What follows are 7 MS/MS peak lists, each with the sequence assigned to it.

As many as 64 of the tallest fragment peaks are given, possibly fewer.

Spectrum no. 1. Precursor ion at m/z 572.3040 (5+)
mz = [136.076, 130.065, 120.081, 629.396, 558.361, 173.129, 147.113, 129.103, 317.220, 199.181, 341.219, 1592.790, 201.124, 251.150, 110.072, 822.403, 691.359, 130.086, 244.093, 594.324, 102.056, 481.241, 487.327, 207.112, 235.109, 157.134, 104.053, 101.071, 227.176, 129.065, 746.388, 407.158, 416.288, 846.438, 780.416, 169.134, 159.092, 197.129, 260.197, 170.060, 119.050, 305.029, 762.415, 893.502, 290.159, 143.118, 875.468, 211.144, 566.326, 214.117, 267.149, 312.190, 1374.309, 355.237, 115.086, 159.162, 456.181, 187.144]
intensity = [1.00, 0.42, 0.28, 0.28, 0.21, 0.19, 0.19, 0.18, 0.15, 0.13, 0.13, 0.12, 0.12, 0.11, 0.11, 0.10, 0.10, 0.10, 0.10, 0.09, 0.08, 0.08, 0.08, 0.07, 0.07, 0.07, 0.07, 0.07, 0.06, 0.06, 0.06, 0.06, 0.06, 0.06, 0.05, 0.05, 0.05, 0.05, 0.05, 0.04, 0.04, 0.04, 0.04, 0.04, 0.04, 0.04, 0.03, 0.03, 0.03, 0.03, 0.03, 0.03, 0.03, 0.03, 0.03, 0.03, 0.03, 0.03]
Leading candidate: ILQMHANSREEISTVYAGDIAAAVGLK [0.90]
Cleavages seen: 9 of 26; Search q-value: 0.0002; Precursor neutral mass: 2856.484 Da
Explained peaks: {"147.113": "y1", "260.197": "y2", "317.220": "y3", "416.288": "y4", "487.327": "y5", "558.361": "y6", "629.396": "y7", "227.176": "b2", "355.237": "b3", "129.103": "y1-18", "130.086": "y1-17", "1592.790": "b14-18", "846.438": "b15-18^2+", "199.181": "a2", "129.065": "int. AG", "173.129": "int. IS-28", "201.124": "int. IS", "207.112": "int. YA-28", "235.109": "int. YA", "244.093": "int. AGD", "341.219": "int. AVGL", "407.158": "int. YAGD", "101.071": "immonium Q", "102.056": "immonium E", "104.053": "immonium M", "110.072": "immonium H", "136.076": "immonium Y"}

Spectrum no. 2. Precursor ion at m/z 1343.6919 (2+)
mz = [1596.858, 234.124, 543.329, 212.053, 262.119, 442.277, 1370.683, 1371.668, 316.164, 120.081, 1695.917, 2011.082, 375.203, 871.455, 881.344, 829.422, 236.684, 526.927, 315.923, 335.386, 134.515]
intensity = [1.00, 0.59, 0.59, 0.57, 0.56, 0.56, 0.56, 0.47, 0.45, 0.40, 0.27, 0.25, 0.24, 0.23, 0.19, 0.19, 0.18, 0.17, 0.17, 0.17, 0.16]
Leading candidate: NFIGDEPFAVLLGDDIVQAETPGLR [0.90]
Cleavages seen: 9 of 24; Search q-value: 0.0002; Precursor neutral mass: 2685.369 Da
Explained peaks: {"442.277": "y4", "543.329": "y5", "871.455": "y8", "1370.683": "y13", "1596.858": "y15", "1695.917": "y16", "2011.082": "y19", "262.119": "b2", "375.203": "b3", "234.124": "a2", "316.164": "int. PFA", "120.081": "immonium F"}

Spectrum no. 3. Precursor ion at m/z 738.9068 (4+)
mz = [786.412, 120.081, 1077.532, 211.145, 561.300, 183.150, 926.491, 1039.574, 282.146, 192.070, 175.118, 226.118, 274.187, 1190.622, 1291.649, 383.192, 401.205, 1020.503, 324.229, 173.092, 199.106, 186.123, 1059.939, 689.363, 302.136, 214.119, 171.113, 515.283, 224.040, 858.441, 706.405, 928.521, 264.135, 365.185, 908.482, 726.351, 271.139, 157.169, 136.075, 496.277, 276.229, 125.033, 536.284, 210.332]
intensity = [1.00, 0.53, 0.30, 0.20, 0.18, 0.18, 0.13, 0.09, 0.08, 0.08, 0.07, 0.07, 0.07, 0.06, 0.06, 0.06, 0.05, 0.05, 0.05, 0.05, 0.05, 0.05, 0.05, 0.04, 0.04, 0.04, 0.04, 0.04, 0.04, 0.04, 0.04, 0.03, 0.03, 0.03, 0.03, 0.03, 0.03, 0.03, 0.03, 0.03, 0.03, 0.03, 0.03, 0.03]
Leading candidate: LALQNESLGLPLLPTTTIGSFPQSAEVR [0.90]
Cleavages seen: 11 of 27; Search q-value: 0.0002; Precursor neutral mass: 2951.598 Da
Explained peaks: {"175.118": "y1", "274.187": "y2", "561.300": "y5", "689.363": "y6", "786.412": "y7", "1020.503": "y9", "1077.532": "y10", "1190.622": "y11", "1291.649": "y12", "926.491": "b9", "1039.574": "b10", "908.482": "b9-18", "171.113": "int. LG", "183.150": "int. LP-28", "199.106": "int. PT", "211.145": "int. LP", "226.118": "int. PQ", "324.229": "int. LPL", "401.205": "int. PTTT", "120.081": "immonium F"}

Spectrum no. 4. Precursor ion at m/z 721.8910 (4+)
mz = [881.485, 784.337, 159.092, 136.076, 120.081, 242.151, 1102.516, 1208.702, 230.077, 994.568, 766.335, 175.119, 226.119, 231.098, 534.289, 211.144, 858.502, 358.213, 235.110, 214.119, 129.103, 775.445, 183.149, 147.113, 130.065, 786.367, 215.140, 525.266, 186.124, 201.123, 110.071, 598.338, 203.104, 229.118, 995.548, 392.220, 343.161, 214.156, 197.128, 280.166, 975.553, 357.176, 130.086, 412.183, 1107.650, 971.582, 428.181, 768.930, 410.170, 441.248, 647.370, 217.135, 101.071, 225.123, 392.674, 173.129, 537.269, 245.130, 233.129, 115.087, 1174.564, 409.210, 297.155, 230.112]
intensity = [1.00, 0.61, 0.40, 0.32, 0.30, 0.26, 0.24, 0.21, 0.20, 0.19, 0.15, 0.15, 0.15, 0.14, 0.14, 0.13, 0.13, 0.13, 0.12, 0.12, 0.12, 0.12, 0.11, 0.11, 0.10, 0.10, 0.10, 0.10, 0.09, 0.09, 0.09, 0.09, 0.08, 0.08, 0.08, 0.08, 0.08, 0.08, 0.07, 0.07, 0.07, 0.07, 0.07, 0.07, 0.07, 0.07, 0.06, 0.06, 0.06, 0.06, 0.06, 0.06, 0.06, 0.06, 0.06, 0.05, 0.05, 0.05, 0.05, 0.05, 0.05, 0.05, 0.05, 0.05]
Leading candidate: EPVTQDNPLLQLDNVTLLPHIGSATAK [0.90]
Cleavages seen: 8 of 26; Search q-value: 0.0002; Precursor neutral mass: 2883.535 Da
Explained peaks: {"147.113": "y1", "534.289": "y6", "647.370": "y7", "881.485": "y9", "441.248": "y9^2+", "994.568": "y10", "1107.650": "y11", "1208.702": "y12", "768.930": "y15^2+", "129.103": "y1-18", "130.086": "y1-17", "201.123": "y2-17", "409.210": "b4-18", "537.269": "b5-18", "766.335": "b7-18", "343.161": "int. LDN", "357.176": "int. QLD", "101.071": "immonium Q", "110.071": "immonium H"}

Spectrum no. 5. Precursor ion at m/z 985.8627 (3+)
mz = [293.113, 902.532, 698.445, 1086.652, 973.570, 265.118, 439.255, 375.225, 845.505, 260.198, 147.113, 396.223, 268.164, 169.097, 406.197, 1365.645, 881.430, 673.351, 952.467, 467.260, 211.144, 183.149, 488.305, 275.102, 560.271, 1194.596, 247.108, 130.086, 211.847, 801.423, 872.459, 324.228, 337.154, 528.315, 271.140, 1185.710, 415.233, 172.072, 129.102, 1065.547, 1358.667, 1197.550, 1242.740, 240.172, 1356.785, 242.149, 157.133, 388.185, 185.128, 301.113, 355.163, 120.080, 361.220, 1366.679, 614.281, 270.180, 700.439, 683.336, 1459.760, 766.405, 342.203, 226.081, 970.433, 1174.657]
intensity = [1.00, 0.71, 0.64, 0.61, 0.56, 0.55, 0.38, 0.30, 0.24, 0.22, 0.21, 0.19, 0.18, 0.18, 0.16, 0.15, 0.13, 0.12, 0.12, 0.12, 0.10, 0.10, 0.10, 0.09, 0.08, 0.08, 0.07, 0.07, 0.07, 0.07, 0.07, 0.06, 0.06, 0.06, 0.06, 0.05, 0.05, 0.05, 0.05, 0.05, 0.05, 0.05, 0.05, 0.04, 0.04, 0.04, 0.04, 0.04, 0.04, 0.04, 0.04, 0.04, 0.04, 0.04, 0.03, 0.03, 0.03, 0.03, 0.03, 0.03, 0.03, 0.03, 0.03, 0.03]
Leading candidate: EYIPAVQAGLEDALENGVLAGFPLIDIK [0.99]
Cleavages seen: 17 of 27; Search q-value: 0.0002; Precursor neutral mass: 2954.566 Da
Explained peaks: {"147.113": "y1", "260.198": "y2", "375.225": "y3", "488.305": "y4", "698.445": "y6", "845.505": "y7", "902.532": "y8", "973.570": "y9", "1086.652": "y10", "1185.710": "y11", "1242.740": "y12", "1356.785": "y13", "293.113": "b2", "406.197": "b3", "673.351": "b6", "801.423": "b7", "872.459": "b8", "129.102": "y1-18", "130.086": "y1-17", "275.102": "b2-18", "388.185": "b3-18", "265.118": "a2", "157.133": "int. AL-28", "169.097": "int. PA", "172.072": "int. NG", "183.149": "int. IP-28", "185.128": "int. AL", "211.144": "int. IP", "242.149": "int. AGL", "268.164": "int. PAV", "270.180": "int. GVL", "271.140": "int. NGV", "301.113": "int. ENG", "324.228": "int. PLI", "342.203": "int. LID", "396.223": "int. PAVQ", "415.233": "int. GFPL", "439.255": "int. PLID", "467.260": "int. PAVQA", "120.080": "immonium F"}

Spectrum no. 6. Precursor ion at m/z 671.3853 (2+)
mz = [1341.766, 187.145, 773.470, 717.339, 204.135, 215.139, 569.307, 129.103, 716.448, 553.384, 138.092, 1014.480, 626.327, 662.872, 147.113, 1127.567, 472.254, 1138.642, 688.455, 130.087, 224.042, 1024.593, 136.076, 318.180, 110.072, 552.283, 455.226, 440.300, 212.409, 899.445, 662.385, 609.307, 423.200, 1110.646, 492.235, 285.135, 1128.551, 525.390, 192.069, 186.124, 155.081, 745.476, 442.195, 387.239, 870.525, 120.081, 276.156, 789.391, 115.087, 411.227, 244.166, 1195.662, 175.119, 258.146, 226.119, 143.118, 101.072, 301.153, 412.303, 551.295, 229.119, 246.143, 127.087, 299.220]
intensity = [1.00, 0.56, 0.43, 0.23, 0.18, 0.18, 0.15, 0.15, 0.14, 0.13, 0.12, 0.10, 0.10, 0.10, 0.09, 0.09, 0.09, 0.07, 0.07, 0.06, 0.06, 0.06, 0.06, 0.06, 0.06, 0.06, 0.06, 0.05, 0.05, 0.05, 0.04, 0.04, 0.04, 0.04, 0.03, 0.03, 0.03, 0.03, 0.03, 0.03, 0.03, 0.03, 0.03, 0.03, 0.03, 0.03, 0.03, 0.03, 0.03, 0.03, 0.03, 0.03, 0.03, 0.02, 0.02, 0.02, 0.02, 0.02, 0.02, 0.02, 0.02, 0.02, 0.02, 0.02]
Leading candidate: RGILLYGPPGNGK [0.99]
Cleavages seen: 8 of 12; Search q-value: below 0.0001; Precursor neutral mass: 1340.756 Da
Explained peaks: {"147.113": "y1", "204.135": "y2", "318.180": "y3", "472.254": "y5", "569.307": "y6", "626.327": "y7", "789.391": "y8", "440.300": "b4", "553.384": "b5", "716.448": "b6", "773.470": "b7", "387.239": "b7^2+", "870.525": "b8", "1024.593": "b10", "1138.642": "b11", "1195.662": "b12", "129.103": "y1-18", "130.087": "y1-17", "186.124": "y2-18", "301.153": "y3-17", "455.226": "y5-17", "552.283": "y6-17", "609.307": "y7-17", "299.220": "a3", "412.303": "a4", "525.390": "a5", "688.455": "a6", "745.476": "a7", "1110.646": "a11", "662.385": "prec-18^2+", "662.872": "prec-17^2+", "1341.766": "prec", "423.200": "int. PPGNG", "136.076": "immonium Y"}

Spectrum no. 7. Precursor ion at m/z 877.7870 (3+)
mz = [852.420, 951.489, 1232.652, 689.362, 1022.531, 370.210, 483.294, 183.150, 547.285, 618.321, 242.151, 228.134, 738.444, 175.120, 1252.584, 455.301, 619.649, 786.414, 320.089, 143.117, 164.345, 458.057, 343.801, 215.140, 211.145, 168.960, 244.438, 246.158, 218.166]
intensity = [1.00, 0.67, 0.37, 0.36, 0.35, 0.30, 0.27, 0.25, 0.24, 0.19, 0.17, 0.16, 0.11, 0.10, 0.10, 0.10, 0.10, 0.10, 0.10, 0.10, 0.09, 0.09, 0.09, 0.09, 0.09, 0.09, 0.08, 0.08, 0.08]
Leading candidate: AVAAGIVGVQVDGM(ox)DPLAVYAATAEAR [0.99]
Cleavages seen: 13 of 26; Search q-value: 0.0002; Precursor neutral mass: 2630.339 Da
Explained peaks: {"175.120": "y1", "246.158": "y2", "547.285": "y5", "618.321": "y6", "689.362": "y7", "852.420": "y8", "951.489": "y9", "1022.531": "y10", "1232.652": "y12", "242.151": "b3", "370.210": "b5", "483.294": "b6", "738.444": "b9", "143.117": "a2", "455.301": "a6", "183.150": "int. PL-28", "211.145": "int. PL", "228.134": "int. VQ"}

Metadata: Sample: Bacillus subtilis subsp. subtilis str. 168. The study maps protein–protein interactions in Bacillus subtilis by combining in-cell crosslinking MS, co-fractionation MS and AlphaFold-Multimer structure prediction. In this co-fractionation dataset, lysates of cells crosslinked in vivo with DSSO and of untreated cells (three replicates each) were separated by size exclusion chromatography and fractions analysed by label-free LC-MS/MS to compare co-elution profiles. The protein sample was treated with trypsin for digestion. Note that the instrument was Q Exactive.